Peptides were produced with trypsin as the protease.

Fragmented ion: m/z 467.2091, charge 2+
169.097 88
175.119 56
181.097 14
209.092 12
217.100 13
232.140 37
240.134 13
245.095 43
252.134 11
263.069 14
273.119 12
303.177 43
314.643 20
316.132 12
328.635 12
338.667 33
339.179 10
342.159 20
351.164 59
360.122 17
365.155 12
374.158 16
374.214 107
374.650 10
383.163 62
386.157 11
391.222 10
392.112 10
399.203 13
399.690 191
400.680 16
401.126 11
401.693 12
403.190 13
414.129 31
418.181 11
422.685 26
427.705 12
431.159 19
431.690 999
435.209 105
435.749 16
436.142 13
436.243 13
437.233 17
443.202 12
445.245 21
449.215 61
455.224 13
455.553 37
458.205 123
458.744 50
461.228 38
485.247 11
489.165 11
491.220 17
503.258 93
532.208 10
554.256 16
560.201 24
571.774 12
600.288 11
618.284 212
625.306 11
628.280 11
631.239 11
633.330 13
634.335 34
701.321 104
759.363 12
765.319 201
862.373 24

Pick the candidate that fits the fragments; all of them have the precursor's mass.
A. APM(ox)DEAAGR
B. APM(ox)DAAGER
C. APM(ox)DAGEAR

A, that is, APM(ox)DEAAGR.

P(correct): 99%
Matched peaks: 175.119 y1, 232.140 y2, 303.177 y3, 374.214 y4, 503.258 y5, 252.134 y5^2+, 618.284 y6, 765.319 y7, 383.163 y7^2+, 862.373 y8, 431.690 y8^2+, 169.097 b2, 316.132 b3, 431.159 b4, 560.201 b5, 631.239 b6, 485.247 y5-H2O, 701.321 y7-CH4SO, 351.164 y7-CH4SO^2+, 374.158 y7-H2O^2+, 374.650 y7-NH3^2+, 399.690 y8-CH4SO^2+, 422.685 y8-H2O^2+, 532.208 a5, 435.209 precursor-CH4SO^2+, 458.205 precursor-H2O^2+, 217.100 internal-PM(ox)-CO, 245.095 internal-PM(ox), 263.069 internal-M(ox)D, 360.122 internal-PM(ox)D, 392.112 internal-M(ox)DE, 489.165 internal-PM(ox)DE